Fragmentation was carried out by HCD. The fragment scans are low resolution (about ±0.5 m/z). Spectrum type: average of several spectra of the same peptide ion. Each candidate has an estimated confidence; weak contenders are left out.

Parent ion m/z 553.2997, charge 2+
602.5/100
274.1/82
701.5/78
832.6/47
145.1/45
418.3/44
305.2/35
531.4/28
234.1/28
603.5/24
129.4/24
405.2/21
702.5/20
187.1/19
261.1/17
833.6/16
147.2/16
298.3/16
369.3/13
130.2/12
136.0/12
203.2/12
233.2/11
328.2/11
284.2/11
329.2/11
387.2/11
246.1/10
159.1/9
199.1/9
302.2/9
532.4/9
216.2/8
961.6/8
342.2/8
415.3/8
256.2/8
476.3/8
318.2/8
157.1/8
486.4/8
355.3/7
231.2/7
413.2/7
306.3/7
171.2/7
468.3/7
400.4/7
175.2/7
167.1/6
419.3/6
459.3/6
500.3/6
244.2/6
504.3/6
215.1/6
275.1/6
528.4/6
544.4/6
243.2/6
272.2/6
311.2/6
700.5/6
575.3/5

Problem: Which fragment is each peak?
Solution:
602.5 y6
274.1 b3
701.5 y7
832.6 y8
145.1 b2
418.3 y4
305.2 y3
531.4 y5
234.1 y2
603.5 y6+i
405.2 b4
702.5 y7+i
833.6 y8+i
147.2 y1
387.2 b4-H2O
246.1 a3
532.4 y5+i
216.2 y2-H2O
961.6 y9
256.2 b3-H2O
476.3 a5
486.4 b5-H2O
400.4 y4-H2O
419.3 y4+i
504.3 b5
544.4 p-H2O^2
575.3 b6

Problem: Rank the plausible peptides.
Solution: SGEMVAILASK, probability 99%

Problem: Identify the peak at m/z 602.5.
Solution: Identity of m/z 602.5: y6 - the last 6 residues (AILASK), charge 1+.

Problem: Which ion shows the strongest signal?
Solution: It is y6 at m/z 602.5: the last 6 residues (AILASK), charge 1+.

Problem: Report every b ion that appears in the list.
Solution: b2, b3, b4, b5 and b6.

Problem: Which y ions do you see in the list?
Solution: y1, y2, y3, y4, y5, y6, y7, y8 and y9.